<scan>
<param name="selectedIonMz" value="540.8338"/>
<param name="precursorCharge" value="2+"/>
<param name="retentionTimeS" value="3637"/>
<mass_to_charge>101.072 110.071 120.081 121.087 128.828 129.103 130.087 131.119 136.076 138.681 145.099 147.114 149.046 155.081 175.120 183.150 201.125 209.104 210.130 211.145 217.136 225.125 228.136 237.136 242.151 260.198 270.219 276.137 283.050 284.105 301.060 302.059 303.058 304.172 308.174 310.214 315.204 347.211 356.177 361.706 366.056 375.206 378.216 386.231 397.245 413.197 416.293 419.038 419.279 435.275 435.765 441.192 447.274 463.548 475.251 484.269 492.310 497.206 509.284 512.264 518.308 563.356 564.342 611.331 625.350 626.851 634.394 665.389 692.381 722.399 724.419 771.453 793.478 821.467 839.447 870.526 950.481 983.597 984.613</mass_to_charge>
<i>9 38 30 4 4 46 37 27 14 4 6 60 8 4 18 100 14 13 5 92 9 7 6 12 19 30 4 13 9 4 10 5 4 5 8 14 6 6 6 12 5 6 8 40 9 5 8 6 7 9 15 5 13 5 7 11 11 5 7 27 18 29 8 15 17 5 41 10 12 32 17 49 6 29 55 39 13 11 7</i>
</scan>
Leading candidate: PLVHAFGVLK
Confidence: 99%
Error: +3.6 ppm
Explained intensity: 65%
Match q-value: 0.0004
Protein: Fumarate hydratase, mitochondrial (FUM1, P08417)
Protein positions: 69-78
Species: Saccharomyces cerevisiae
Neutral mass: 1079.653 Da
Cleavage: one end was not made by the enzyme
Order not fixed by the main ion series: none
Annotated peaks: y1 147.114, y2 260.198, y4 416.293, y5 563.356, y6 634.394, y7 771.453, y7^2 386.231, y8 870.526, y8^2 435.765, y9 983.597, y9^2 492.310, b2 211.145, b3 310.214, b4 447.274, b5 518.308, b6 665.389, b7 722.399, b7^2 361.706, b8 821.467, y1-H2O 129.103, y1-NH3 130.087, a2 183.150, a4 419.279, a8 793.478, int. HA 209.104, int. VH 237.136, int. AFG 276.137, int. VHA 308.174, int. AFGV 375.206, int. HAFG 413.197, imm H 110.071, imm F 120.081

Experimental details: Organism: Saccharomyces cerevisiae. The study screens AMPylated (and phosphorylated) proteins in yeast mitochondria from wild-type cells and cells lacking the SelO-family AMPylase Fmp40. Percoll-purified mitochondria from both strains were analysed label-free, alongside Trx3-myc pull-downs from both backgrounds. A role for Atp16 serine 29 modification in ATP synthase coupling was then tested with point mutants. The sample: material: mitochondria; genotype: fmp40 deletion; method: Orbitrap Exploris 480, DDA positive mode. Protease for the digest: trypsin. Fragmentation method: HCD.